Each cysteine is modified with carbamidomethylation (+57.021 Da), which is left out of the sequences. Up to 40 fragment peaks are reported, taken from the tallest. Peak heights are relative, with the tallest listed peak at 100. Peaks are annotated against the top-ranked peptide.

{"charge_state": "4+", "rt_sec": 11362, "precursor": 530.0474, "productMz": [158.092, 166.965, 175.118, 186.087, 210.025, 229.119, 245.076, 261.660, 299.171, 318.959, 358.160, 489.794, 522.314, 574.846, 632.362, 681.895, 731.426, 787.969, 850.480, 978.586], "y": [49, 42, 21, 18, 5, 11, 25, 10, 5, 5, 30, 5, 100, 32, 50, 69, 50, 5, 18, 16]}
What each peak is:
175.12: y1 +R
522.31: y4 +PLH
261.66: y4²⁺
850.48: y7 +TNI
978.59: y8 +K
489.79: y8²⁺
574.85: y10²⁺ +GI
632.36: y11²⁺ +D
681.90: y12²⁺ +V
731.43: y13²⁺ +V
787.97: y14²⁺ +I
186.09: b2 +NA
299.17: b3 +L
158.09: a2
229.12: int. LD
245.08: int. DE
358.16: int. LDE
Assignment: NALDEIVVDGIKTNIPLHR
Reliability: firm
Could also be: -
Mods: none; Chemical formula: C93H157N27O29; Calculated mass: 2116.1641 Da; Intensity explained: 91%; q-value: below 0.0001; Protein match: Biotin carboxylase (accC, Q88QD6); Precursor neutral mass: 2116.160 Da; Order not fixed by the main ion series: N1-A2, D4-E5, G10-I11, T13-I15, P16-H18

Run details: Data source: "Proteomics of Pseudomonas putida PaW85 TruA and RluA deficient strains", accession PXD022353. Taxonomy: Pseudomonas putida KT2440. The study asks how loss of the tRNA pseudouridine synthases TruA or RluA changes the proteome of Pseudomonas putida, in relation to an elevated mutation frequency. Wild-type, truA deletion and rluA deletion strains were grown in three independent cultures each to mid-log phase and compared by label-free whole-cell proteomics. Proteolysis was carried out with trypsin. The measurements were made on LTQ Orbitrap XL.